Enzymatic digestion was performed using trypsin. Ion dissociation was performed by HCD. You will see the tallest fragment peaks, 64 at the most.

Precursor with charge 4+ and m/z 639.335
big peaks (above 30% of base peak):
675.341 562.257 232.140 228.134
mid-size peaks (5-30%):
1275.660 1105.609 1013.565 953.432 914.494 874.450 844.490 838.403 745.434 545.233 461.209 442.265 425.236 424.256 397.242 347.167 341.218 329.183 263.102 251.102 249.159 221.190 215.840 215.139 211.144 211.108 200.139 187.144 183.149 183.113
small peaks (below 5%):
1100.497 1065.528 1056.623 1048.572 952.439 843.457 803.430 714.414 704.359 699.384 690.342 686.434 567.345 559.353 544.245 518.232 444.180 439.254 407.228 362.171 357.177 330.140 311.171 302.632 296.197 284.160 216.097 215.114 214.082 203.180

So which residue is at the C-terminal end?
Arginine (R).

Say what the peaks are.
232.140 y2
347.167 y3
461.209 y4
562.257 y5
675.341 y6
838.403 y7
953.432 y8
1100.497 y9
228.134 b2
341.218 b3
442.265 b4
215.114 y2-NH3
330.140 y3-NH3
444.180 y4-NH3
544.245 y5-H2O
545.233 y5-NH3
211.108 b2-NH3
424.256 b4-H2O
425.236 b4-NH3
200.139 a2
183.149 internal PI-CO
187.144 internal LT-CO
211.144 internal PI
215.139 internal LT
216.097 internal TN
263.102 internal FD
311.171 internal NLT-H2O
329.183 internal NLT
362.171 internal VFD
439.254 internal PILD
714.414 internal PILDKF

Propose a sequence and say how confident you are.
  LNLTPILDKFEAVFDYITNDGR 99%